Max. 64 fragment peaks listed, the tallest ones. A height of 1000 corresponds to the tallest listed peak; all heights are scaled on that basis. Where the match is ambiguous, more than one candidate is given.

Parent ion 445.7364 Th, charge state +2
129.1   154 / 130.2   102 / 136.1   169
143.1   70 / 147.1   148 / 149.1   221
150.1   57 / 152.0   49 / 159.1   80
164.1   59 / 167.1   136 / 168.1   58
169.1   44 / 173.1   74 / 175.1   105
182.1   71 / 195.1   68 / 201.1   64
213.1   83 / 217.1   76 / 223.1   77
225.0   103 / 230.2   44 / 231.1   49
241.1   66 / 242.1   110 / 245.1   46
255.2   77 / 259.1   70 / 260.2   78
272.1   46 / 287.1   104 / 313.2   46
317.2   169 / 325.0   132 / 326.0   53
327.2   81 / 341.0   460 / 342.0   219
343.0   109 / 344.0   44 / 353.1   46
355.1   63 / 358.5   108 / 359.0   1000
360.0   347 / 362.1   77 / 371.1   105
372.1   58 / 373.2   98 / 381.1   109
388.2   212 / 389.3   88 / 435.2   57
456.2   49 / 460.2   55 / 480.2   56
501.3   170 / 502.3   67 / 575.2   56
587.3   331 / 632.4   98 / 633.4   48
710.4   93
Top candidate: EEMLAGIK
Confidence in the match: very strong
Other contenders: none in contention
Mods: none
Mass error: +0.4 ppm
Matched intensity: 22%
Cleavages seen: 7 of 7
Protein: Large ribosomal subunit protein uL10 (rplJ, Q119S8)
Neutral mass: 889.458 Da
Residues the ladder does not order: none
Peak identities:
* 388.2 = y4
* 501.3 = y5
* 317.2 = y3
* 129.1 = y1-18
* 147.1 = y1
* 242.1 = y2-18 or b2-17
* 381.1 = y7^2
* 632.4 = y6
* 260.2 = y2
* 362.1 = a3
* 259.1 = b2
* 502.3 = y5 iso1
* 241.1 = b2-18
* 231.1 = a2
* 633.4 = y6 iso1

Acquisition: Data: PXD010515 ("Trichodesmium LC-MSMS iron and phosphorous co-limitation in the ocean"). Biological source: Trichodesmium erythraeum IMS101. Conditions of this sample: strain: IMS101. The protease here was trypsin. Instrument = Orbitrap Fusion. Expect fragment mass errors of up to 0.5 m/z.